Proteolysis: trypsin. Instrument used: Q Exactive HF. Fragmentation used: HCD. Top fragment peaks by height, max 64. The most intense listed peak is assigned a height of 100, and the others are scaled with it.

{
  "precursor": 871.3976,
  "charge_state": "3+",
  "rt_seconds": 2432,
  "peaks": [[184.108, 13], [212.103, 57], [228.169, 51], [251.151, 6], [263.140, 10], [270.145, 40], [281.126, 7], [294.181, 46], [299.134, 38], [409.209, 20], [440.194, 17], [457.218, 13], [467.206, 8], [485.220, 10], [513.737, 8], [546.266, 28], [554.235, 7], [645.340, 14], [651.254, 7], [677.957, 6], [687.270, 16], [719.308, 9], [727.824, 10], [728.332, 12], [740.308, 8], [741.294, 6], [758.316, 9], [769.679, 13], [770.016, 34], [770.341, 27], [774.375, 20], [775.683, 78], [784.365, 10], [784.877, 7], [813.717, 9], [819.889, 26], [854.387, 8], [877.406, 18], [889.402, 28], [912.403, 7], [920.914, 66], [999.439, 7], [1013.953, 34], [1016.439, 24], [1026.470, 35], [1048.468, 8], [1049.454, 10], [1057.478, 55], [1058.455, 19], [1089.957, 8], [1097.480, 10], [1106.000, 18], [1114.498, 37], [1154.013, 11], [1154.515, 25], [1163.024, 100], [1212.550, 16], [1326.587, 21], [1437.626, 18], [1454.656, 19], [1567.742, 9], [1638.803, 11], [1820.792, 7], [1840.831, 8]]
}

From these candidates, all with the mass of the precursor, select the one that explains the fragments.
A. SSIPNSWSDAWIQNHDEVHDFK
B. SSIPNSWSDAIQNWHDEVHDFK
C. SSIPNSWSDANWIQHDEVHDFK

SSIPNSWSDAIQNWHDEVHDFK, option B.

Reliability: almost certain
Peaks accounted for: y19++ 1163.024 | y19+++ 775.683 | y15++ 920.914 | internal-PN 212.103 | y17++ 1057.478 | y2 294.181 | b3-H2O 270.145 | internal-PNS 299.134 | y18++ 1114.498 | y8 1026.470 | y16++ 1013.953 | y4 546.266 | y7 889.402 | y13++ 819.889 | y19-NH3++ 1154.515 | y10 1326.587 | y3 409.209 | y6 774.375 | y11 1454.656 | y11-NH3 1437.626 | y14++ 877.406 | y18-NH3++ 1106.000 | y9 1212.550 | y5 645.340 | internal-PN-CO 184.108 | y11++ isotope 728.332 | y19-H2O++ 1154.013 | y11++ 727.824 | y12++ 784.365 | internal-PNSW 485.220 | y11-NH3++ 719.308 | y12 1567.742 | y8++ 513.737 | y15 1840.831 | y17-H2O++ 1048.468 | internal-PNS-H2O 281.126 | b16-H2O 1820.792 | y15-NH3++ 912.403